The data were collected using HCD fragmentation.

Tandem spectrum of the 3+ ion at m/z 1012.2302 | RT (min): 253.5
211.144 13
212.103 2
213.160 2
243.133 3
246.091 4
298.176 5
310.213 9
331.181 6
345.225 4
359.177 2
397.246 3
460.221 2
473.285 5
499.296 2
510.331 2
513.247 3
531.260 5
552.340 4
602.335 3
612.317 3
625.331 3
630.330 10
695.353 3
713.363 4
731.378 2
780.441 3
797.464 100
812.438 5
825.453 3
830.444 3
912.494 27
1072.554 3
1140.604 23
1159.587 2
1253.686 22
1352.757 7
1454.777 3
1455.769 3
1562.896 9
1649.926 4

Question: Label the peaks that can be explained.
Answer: 345.225 y3 +AVR, 473.285 y4 +Q, 797.464 y7 +PNI, 912.494 y8 +D, 1140.604 y10 +EV, 1253.686 y11 +L, 1352.757 y12 +V, 1562.896 y14 +PL, 1649.926 y15 +S, 246.091 b3 +MGG, 359.177 b4 +I, 460.221 b5 +T, 531.260 b6 +A, 630.330 b7 +V, 731.378 b8 +T, 830.444 b9 +V, 1072.554 b11 +NQ, 1159.587 b12 +S, 780.441 y7-17, 513.247 b6-18, 612.317 b7-18, 713.363 b8-18, 812.438 b9-18, 1454.777 b15-18, 1455.769 b15-17, 331.181 a4, 602.335 a7, 211.144 PL internal, 212.103 PN internal, 213.160 LV internal, 243.133 LE internal, 298.176 LSP internal, 310.213 PLV internal, 397.246 SPLV internal, 552.340 PLVLE internal

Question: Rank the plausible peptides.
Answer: MGGITAVTVNQSLLSPLVLEVDPNIQAVR
Match confidence: 0.99

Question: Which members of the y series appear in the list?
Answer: y3, y4, y7, y8, y10, y11, y12, y14 and y15.